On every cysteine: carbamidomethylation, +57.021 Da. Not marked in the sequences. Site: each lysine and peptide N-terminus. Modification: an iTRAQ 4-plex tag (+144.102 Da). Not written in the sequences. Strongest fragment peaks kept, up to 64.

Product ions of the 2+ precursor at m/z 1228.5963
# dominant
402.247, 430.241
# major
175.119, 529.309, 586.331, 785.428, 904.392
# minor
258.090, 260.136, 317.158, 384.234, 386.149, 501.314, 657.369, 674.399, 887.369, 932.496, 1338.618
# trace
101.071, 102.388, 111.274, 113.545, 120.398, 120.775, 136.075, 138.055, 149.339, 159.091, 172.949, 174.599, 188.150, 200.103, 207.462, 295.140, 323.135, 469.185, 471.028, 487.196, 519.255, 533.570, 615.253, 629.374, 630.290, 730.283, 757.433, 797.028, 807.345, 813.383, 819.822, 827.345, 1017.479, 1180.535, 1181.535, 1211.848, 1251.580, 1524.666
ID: DGLVGAQFWSAYIPCQTQDR, confident
PTMs: only the fixed ones
Calculated mass: 2455.1712 Da
Explained intensity: 85%
Cleavages seen: 16 of 19
Protein's organism: Mus musculus
Precursor neutral mass: 2455.178 Da
Order not shown by the fragments: C15-Q16, T17-D19
Interpreted peaks: 101.071 [Q immonium], 136.075 [Y immonium], 159.091 [W immonium], 175.119 [y(1)], 200.103 [int. AQ], 258.090 [int. PC], 260.136 [b(1)], 317.158 [b(2)], 386.149 [int. PCQ], 402.247 [a(3)], 430.241 [b(3)], 487.196 [int. PCQT], 501.314 [a(4)], 519.255 [y(4)], 529.309 [b(4)], 586.331 [b(5)], 615.253 [int. PCQTQ], 629.374 [a(6)], 630.290 [y(5)-NH3], 657.369 [b(6)], 730.283 [int. PCQTQD], 757.433 [a(7)], 785.428 [b(7)], 807.345 [y(6)], 887.369 [y(7)-NH3], 904.392 [y(7)], 932.496 [b(8)], 1017.479 [y(8)], 1180.535 [y(9)], 1181.535 [y(9) 13C], 1251.580 [y(10)], 1338.618 [y(11)]

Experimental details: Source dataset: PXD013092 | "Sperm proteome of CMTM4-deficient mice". The sample was taken from Mus musculus. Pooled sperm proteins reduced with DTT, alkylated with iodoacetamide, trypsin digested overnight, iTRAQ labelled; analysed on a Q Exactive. Conditions of this sample: material: sperm; itraq mix: Cmtm4 knockout and wild type. The enzyme used for digestion was trypsin. The experiment used Q Exactive as its mass spectrometer.